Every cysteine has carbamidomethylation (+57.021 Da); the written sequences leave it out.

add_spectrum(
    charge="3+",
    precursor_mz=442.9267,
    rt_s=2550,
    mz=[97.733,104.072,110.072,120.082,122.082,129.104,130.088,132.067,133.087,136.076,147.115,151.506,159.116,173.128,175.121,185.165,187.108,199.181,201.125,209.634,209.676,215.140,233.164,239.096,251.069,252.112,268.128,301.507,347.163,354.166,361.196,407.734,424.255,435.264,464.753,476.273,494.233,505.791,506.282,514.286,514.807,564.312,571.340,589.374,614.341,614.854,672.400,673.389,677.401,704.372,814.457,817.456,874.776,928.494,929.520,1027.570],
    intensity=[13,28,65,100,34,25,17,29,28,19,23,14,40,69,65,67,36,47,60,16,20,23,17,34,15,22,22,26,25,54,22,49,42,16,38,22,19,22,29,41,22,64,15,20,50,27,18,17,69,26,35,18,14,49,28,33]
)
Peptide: VSIVNHLEFLR
Match probability: 99%
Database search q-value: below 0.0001 | Taxon: Homo sapiens | Precursor neutral mass: 1325.758 Da
Fragment assignments: y1+ 175.121, y3+ 435.264, y4+ 564.312, y5+ 677.401, y6+ 814.457, y6++ 407.734, y7+ 928.494, y7++ 464.753, y8+ 1027.570, y8++ 514.286, y10++ 614.341, b2+ 187.108, a2+ 159.116, SI-CO internal 173.128, SI internal 201.125, NHLE internal 494.233, immonium H 110.072, immonium F 120.082

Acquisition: The sample analysed here came from Homo sapiens. Cleavage enzyme: trypsin. The spectra come from Q Exactive HF, and fragmentation was by HCD.